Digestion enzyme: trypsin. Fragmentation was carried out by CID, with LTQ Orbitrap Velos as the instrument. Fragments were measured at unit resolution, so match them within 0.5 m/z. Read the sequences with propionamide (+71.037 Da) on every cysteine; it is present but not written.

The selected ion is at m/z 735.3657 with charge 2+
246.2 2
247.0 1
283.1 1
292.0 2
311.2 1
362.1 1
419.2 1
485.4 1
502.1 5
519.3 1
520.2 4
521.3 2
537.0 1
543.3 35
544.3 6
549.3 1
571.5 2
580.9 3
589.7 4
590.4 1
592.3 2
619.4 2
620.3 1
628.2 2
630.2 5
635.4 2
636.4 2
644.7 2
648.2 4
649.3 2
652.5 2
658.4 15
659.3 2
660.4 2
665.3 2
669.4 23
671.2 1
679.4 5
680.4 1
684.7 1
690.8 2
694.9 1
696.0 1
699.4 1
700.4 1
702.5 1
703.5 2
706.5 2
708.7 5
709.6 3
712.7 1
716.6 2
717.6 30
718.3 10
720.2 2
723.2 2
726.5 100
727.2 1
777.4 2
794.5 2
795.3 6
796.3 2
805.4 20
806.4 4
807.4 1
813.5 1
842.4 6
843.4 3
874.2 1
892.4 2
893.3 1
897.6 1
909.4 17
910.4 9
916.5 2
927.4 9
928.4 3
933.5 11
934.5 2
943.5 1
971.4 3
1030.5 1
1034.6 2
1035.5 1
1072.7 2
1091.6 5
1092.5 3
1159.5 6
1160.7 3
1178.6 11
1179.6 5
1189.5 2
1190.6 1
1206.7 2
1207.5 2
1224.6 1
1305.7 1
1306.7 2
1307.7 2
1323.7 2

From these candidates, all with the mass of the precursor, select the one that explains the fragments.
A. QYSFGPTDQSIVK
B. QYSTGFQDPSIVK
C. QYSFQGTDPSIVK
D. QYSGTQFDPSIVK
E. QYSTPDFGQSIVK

Pick D, QYSGTQFDPSIVK. Matched b and y ions stand at 9 for A, 14 for B, 11 for C, 16 for D and 9 for E.

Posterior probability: 0.99
Fragment annotation: b2 (292.0), b5-NH3 (520.2), b5-NH3+i (521.3), y5 (543.3), y5+i (544.3), b6-NH3 (648.2), b6-NH3+i (649.3), y6 (658.4), y6+i (659.3), b6 (665.3), parent-H2O²⁺ (726.5), b7-NH3 (795.3), b7-NH3+i (796.3), y7 (805.4), y7+i (806.4), b8-H2O (909.4), b8 (927.4), b8+i (928.4), y8 (933.5), y8+i (934.5), y9 (1034.6), y9+i (1035.5), y10 (1091.6), y10+i (1092.5), y11 (1178.6), y11+i (1179.6), b11-NH3 (1207.5), b12-NH3 (1306.7), b12-NH3+i (1307.7)